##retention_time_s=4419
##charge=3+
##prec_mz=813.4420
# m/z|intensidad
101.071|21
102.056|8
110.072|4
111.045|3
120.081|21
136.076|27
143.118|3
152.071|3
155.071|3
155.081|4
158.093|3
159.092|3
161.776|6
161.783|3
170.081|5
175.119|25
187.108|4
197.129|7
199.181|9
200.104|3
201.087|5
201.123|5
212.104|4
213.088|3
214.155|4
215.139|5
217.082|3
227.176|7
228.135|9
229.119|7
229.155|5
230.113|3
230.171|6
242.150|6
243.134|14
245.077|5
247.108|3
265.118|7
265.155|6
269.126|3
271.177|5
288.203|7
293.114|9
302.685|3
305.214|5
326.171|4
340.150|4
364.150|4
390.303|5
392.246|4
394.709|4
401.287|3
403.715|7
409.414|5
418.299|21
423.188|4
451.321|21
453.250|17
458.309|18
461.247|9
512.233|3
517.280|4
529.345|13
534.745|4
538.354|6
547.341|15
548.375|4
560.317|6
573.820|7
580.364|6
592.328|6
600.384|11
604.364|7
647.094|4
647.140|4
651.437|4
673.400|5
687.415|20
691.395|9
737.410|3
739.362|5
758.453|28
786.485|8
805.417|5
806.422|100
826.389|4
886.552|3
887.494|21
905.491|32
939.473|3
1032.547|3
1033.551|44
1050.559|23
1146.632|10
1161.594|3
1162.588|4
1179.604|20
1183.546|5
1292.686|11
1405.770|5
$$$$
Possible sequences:
1. [+304.2071]-LEGSDVQLLEYEASAAGLIR, 0.99
PTMs: a TMTpro tag on the N-terminus
Chemical formula: C101[13C]7H177N25[15N]2O36
Calculated monoisotopic mass: 2437.3025 Da
Precursor error: +0.7 ppm
Backbone bonds with an ion: 19 of 19
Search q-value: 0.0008
Order taken from the database: none
Fragment assignments:
  101.071 Q immonium
  102.056 E immonium
  136.076 Y immonium
  158.093 y1-NH3
  175.119 y1
  199.181 internal LL-CO
  200.104 internal AAG
  201.087 internal EA
  212.104 internal ASA-H2O
  214.155 internal QL-CO
  215.139 internal LE-CO
  227.176 internal LL
  228.135 internal VQ
  230.113 internal ASA
  242.150 internal QL
  243.134 internal LE
  265.118 internal EY-CO
  271.177 y2-NH3
  288.203 y2
  293.114 internal EY
  305.214 whole tag
  364.150 internal YEA
  390.303 a1
  401.287 y3
  418.299 b1
  458.309 y4
  529.345 y5
  547.341 b2
  600.384 y6
  604.364 b3
  687.415 y7
  691.395 b4
  758.453 y8
  806.422 b5
  887.494 y9
  905.491 b6
  1032.547 y10-H2O
  1033.551 b7
  1050.559 y10
  1146.632 b8
  1161.594 y11-H2O
  1162.588 y11-H2O M+1
  1179.604 y11
  1292.686 y12
  1405.770 y13

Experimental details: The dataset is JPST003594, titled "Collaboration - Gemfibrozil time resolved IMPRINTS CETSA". The sample comes from Homo sapiens. Sample conditions: strain: PC3; fraction: 5. The digest was prepared with trypsin. Setup: Q Exactive, HCD.